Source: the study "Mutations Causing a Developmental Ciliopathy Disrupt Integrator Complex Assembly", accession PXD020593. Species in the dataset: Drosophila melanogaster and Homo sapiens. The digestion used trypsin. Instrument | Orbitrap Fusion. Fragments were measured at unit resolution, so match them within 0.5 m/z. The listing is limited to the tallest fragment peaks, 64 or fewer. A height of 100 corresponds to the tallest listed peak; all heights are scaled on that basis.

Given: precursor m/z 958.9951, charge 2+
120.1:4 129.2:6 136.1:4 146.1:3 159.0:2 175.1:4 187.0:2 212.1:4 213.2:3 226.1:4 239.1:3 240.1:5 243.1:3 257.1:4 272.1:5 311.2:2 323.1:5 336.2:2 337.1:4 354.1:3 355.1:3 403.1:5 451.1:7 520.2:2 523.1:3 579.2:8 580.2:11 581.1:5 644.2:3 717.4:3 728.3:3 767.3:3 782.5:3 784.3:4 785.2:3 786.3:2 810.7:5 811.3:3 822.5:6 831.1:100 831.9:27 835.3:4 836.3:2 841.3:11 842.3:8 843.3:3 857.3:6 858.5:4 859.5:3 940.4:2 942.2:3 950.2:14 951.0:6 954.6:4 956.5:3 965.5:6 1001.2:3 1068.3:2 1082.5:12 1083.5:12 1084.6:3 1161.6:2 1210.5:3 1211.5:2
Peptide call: QQPPQQQPQPMLIMPR (confidence 99%)
PTMs: none; Formula: C83H137N25O23S2; Precursor mass error: -0.2 ppm; Bond coverage: 10 of 15; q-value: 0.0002; Species: Drosophila melanogaster; Neutral mass: 1915.976 Da
Fragment ions:
120.1 4 ?
129.2 6 ?
136.1 4 ?
146.1 3 ?
159.0 2 ?
175.1 4 y1
187.0 2 ?
212.1 4 ?
213.2 3 ?
226.1 4 ?
239.1 3 b2-H2O
240.1 5 b2-NH3
243.1 3 ?
257.1 4 b2
272.1 5 y2
311.2 2 ?
323.1 5 ?
336.2 2 b3-H2O
337.1 4 b3-NH3
354.1 3 b3
355.1 3 ?
403.1 5 y3
451.1 7 b4
520.2 2 ?
523.1 3 ?
579.2 8 b5
580.2 11 ?
581.1 5 ?
644.2 3 ?
717.4 3 ?
728.3 3 ?
767.3 3 ?
782.5 3 ?
784.3 4 ?
785.2 3 ?
786.3 2 ?
810.7 5 ?
811.3 3 ?
822.5 6 ?
831.1 100 y14 2+
831.9 27 ?
835.3 4 b7
836.3 2 b7 M+1
841.3 11 ?
842.3 8 ?
843.3 3 ?
857.3 6 y7
858.5 4 y7 M+1
859.5 3 ?
940.4 2 ?
942.2 3 ?
950.2 14 parent-H2O 2+
951.0 6 ?
954.6 4 ?
956.5 3 ?
965.5 6 ?
1001.2 3 ?
1068.3 2 ?
1082.5 12 y9
1083.5 12 ?
1084.6 3 ?
1161.6 2 ?
1210.5 3 y10
1211.5 2 y10 M+1